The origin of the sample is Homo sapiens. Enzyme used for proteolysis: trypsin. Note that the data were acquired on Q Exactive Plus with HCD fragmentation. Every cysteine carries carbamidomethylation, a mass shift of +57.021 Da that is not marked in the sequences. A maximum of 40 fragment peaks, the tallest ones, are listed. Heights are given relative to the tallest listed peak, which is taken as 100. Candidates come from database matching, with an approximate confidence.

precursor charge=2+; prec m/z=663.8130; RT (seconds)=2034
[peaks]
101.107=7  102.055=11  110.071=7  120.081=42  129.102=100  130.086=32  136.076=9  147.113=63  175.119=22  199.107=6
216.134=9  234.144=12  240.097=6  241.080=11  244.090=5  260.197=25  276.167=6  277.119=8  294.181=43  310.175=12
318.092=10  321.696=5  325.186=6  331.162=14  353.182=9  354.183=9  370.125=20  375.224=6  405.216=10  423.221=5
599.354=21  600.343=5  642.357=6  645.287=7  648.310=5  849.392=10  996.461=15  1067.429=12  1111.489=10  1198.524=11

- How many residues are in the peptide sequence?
  A total of 12 residues.

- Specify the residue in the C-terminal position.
  K, that is, lysine.

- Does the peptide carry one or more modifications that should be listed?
  Yes, it carries deamidation on N3.

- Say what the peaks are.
  147.113 y(1) +K, 260.197 y(2) +I, 375.224 y(3) +D, 648.310 y(6) +SAD, 849.392 y(8) +SN, 996.461 y(9) +F, 1111.489 y(10) +N[Deamidated], 1198.524 y(11) +S, 216.134 b(2) +KS, 331.162 b(3) +N[Deamidated], 1067.429 b(10), 129.102 y(1)-H2O, 130.086 y(1)-NH3, 199.107 b(2)-NH3, 101.107 a(1), 120.081 imm F

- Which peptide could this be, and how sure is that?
  KSN[Deamidated]FSNSADDIK 0.99

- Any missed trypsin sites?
  The count is 1, after K1.

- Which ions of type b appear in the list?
  b2, b3 and b10.

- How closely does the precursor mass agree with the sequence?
  Using the theoretical m/z of 663.8122, one obtains an error of +1.1 ppm.